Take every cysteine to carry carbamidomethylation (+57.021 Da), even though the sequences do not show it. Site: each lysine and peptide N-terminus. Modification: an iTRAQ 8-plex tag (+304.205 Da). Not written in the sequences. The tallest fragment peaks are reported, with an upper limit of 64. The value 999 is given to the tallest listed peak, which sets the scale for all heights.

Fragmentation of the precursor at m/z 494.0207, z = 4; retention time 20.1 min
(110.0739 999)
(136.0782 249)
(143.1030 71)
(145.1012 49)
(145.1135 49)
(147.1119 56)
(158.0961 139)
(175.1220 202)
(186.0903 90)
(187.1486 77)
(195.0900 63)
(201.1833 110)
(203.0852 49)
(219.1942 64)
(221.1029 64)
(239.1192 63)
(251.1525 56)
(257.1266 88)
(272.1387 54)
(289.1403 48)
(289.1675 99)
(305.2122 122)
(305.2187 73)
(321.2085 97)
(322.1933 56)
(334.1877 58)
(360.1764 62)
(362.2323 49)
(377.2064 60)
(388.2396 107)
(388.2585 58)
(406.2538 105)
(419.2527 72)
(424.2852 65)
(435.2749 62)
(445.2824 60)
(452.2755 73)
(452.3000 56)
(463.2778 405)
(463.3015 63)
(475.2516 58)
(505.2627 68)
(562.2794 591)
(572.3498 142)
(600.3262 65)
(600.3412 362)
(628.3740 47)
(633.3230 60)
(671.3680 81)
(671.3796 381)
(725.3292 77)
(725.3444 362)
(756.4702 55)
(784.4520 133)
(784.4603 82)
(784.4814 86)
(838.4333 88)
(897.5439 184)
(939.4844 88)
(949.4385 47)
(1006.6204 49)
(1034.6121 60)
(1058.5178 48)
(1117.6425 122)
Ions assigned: y1 175.1220, y4 505.2627, y5 562.2794, y6 725.3444, y7 838.4333, y8 939.4844, b1 406.2538, b2 463.2778, b3 600.3412, b4 671.3796, b5 784.4603, b6 897.5439, b7 1034.6121, b14³⁺ 600.3262, y3-NH3 360.1764, y9-H2O 1058.5178, b8-H2O 1117.6425, a3 572.3498, a5 756.4702, a7 1006.6204, int. GH 195.0900, int. AM 203.0852, int. LH 251.1525, int. GQA 257.1266, int. HALL 435.2749, immonium H 110.0739, immonium Y 136.0782, intact tag 305.2122
Hits:
#1 TGHALLHTLYGQAMR - near certain, 99%
PTMs: only the fixed ones
Chemical formula: C80[13C]7H141N26[15N]O23S
Calculated mass: 1972.0620 Da
Precursor error: -4.2 ppm
Share of listed intensity explained: 67%
Bonds covered: 12 of 14
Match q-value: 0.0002
Order not shown by the fragments: Q12-M14

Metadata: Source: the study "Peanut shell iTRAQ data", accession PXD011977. The material is from Arachis hypogaea. Conditions of this sample: run type: fraction series; material: shell; extract: high-pH reversed-phase peptide fraction; itraq channels: mixed treatment conditions. The protease used was trypsin. The mass spectrometer was TripleTOF 5600.